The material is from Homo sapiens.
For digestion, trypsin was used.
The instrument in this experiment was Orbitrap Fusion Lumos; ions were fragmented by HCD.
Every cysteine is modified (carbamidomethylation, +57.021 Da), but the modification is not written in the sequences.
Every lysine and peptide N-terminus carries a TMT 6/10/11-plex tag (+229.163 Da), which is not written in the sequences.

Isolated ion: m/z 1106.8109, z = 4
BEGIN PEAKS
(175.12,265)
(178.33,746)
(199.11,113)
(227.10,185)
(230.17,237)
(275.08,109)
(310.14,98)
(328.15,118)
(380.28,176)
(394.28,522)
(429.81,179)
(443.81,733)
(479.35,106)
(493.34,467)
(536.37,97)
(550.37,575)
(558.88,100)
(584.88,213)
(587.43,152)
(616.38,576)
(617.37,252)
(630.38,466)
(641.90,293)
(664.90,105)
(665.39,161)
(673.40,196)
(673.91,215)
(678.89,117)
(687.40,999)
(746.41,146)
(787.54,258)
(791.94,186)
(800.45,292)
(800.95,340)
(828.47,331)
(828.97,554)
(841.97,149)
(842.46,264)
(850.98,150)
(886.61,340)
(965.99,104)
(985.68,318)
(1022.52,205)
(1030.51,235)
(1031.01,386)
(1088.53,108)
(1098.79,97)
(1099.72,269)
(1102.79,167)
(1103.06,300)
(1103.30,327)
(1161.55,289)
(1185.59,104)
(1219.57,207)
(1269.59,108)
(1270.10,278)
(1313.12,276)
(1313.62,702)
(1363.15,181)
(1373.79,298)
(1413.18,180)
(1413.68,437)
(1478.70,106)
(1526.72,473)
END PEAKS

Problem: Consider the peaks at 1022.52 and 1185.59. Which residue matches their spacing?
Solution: Difference 163.07, in line with tyrosine (Y) (residue mass 163.06).

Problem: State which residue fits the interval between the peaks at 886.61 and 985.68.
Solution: The distance between the peaks is 99.07, which fits the residue mass of valine (V), 99.07.

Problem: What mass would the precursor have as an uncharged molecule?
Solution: Neutral mass = 4 × (m/z − 1.00728) = 4423.214 Da.

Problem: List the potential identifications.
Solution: KTVVVNCNPETVSTDFDECDKLYFEELSLER (confidence 0.99)

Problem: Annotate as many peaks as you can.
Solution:
175.12: y1
199.11: internal-PE-CO
227.10: internal-PE
230.17: tag ion
275.08: internal-NC
310.14: internal-PET-H2O
328.15: internal-PET
394.28: b3++
443.81: b4++
493.34: b5++
550.37: b6++
587.43: b1
617.37: y5
630.38: b7++
678.89: b8-NH3++
687.40: b8++
746.41: y6
787.54: b3
791.94: b10-NH3++
800.45: b10++
800.95: b10++ iso1
828.47: y11++
828.97: y11++ iso1
841.97: b11-H2O++
842.46: b11-NH3++
850.98: b11++
886.61: b4
965.99: y13++
985.68: b5
1022.52: y8
1030.51: y14++
1031.01: y14++ iso1
1099.72: b6
1161.55: y16++
1185.59: y9
1269.59: y18++
1270.10: y18++ iso1
1313.12: y19++
1313.62: y19++ iso1
1373.79: b8
1413.18: y21++
1413.68: y21++ iso1

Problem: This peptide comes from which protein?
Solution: Carbamoyl-phosphate synthase [ammonia], mitochondrial (CPS1, P31327), residues 1009 to 1039.

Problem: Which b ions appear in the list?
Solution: b1, b3, b4, b5, b6, b7, b8, b10 and b11.